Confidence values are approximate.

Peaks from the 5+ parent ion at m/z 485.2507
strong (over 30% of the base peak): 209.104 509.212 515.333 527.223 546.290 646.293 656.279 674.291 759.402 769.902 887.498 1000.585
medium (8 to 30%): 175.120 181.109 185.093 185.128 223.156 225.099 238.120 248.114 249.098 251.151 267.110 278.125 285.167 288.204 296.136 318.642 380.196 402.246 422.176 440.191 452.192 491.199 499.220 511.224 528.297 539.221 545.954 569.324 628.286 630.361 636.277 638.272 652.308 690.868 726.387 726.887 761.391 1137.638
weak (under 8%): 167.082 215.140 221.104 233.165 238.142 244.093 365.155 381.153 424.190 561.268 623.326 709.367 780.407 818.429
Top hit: HASSGSFLPSANEHLKEDLNLR
Match confidence: 99%
Chemical formula: C104H164N32O35; Share of listed intensity explained: 83%; Protein match: Glutaredoxin-3 (GLRX3, O76003); Location: 115-136; Observed mass: 2421.217 Da; Residues whose order the peaks leave open: H1-A2, S4-G5, N12-E13
Fragment ions:
* 175.120 = y1
* 288.204 = y2
* 402.246 = y3
* 515.333 = y4
* 630.361 = y5
* 759.402 = y6
* 887.498 = y7
* 1000.585 = y8
* 1137.638 = y9
* 569.324 = y9(2+)
* 690.868 = y11(2+)
* 726.387 = y12(2+)
* 769.902 = y13(2+)
* 818.429 = y14(2+)
* 545.954 = y14(3+)
* 209.104 = b2
* 296.136 = b3
* 440.191 = b5
* 527.223 = b6
* 674.291 = b7
* 761.391 = y13-17(2+)
* 278.125 = b3-18
* 365.155 = b4-18
* 422.176 = b5-18
* 509.212 = b6-18
* 656.279 = b7-18
* 181.109 = a2
* 646.293 = a7
* 167.082 = internal PS-18
* 185.093 = internal PS
* 223.156 = internal HL-28
* 244.093 = internal NE
* 249.098 = internal EH-18
* 251.151 = internal HL
* 267.110 = internal EH
* 380.196 = internal EHL
* 381.153 = internal NEH
* 452.192 = internal ANEH
* 499.220 = internal PSANE
* 636.277 = internal PSANEH
* 546.290 = y14(3+) M+1
* 726.887 = y12(2+) M+1

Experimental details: The sample material stems from Homo sapiens. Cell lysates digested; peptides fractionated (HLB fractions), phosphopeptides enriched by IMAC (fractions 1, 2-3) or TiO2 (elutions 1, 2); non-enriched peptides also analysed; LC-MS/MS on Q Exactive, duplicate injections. The sample: material: cultured colon cancer cells; method: Q Exactive LC-MS/MS. The digestion used trypsin. The fragmentation method was HCD.